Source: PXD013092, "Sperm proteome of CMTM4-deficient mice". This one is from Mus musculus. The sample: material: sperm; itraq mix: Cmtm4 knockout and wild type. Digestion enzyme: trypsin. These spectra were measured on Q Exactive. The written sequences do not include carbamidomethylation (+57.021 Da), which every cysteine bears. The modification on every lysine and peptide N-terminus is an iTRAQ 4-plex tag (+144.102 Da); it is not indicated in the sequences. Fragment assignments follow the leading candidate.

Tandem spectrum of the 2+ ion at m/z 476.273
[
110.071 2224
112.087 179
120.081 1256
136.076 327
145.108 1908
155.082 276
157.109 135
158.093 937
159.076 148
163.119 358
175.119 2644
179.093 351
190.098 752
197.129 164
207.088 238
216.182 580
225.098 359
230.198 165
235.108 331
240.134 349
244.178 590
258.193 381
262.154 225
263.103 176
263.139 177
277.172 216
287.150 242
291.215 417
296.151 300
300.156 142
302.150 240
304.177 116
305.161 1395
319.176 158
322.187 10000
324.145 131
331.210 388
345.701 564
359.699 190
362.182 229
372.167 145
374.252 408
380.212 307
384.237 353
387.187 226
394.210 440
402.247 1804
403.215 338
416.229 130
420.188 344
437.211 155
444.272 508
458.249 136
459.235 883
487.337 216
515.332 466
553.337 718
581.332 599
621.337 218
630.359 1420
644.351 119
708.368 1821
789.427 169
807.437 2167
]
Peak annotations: y1 at 175.119; y2 at 322.187; y3 at 437.211; y5 at 621.337; y6 at 708.368; b1 at 244.178; b2 at 331.210; b3 at 402.247; b4 at 515.332; b5 at 630.359; y1-H2O at 157.109; y1-NH3 at 158.093; y2-H2O at 304.177; y2-NH3 at 305.161; y3-NH3 at 420.188; b3-H2O at 384.237; a1 at 216.182; a3 at 374.252; a4 at 487.337; SA internal at 159.076; DF-CO internal at 235.108; DF internal at 263.103; AID internal at 300.156; SAID internal at 387.187; imm(R-NH3) at 112.087; imm(F) at 120.081; whole tag at 145.108
Possible identities:
  VSAIDFR | 99%
Modifications: only the fixed ones; Elemental formula: C40[13C]3H70N11[15N]O12; Explained intensity: 64%; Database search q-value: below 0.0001; Source protein: Electrogenic aspartate/glutamate antiporter SLC25A13, mitochondrial (Slc25a13, Q9QXX4); Neutral mass: 950.531 Da; Order not fixed by the main ion series: none